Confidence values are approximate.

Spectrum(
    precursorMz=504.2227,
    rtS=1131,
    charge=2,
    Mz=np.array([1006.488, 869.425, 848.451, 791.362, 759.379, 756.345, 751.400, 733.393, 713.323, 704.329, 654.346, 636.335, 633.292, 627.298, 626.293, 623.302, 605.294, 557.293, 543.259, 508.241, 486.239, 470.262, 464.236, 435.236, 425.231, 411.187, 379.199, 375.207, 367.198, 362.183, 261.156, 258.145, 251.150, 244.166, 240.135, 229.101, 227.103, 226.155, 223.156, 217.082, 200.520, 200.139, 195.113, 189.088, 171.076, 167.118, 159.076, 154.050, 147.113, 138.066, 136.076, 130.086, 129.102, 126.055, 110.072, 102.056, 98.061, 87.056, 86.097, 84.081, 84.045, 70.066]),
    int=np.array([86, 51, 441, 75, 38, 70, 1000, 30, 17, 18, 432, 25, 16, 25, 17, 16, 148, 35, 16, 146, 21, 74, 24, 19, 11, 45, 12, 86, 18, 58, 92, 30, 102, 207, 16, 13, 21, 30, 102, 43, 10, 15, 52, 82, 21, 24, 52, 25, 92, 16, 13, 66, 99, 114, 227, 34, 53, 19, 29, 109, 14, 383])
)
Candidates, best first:
* SESAEEPMK [moderate, 80%]
* SESAEEMPK [very weak, 20%]
The peaks leave doubt about the order of one residue pair.
Peak labels (first sequence):
70.066,imm P
84.045,imm E-H2O
84.081,imm K-NH3
102.056,imm E
129.102,y1-H2O+
130.086,y1-NH3+
147.113,y1+
189.088,a2+
217.082,b2+
375.207,y3+
486.239,y4-H2O+
633.292,y5+
704.329,y6+
791.362,y7+
Likely also present: HLEYTSEK (2+), giving b2+ 251.150, y4+ 464.236, b4+ 543.259, y5+ 627.298, y6+ 756.345, y7+ 869.425

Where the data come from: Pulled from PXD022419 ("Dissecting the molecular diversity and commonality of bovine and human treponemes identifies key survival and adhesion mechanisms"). Sample details: organism: Treponema phagedenis; material: cell pellet. Protease: trypsin. The data come from Q Exactive.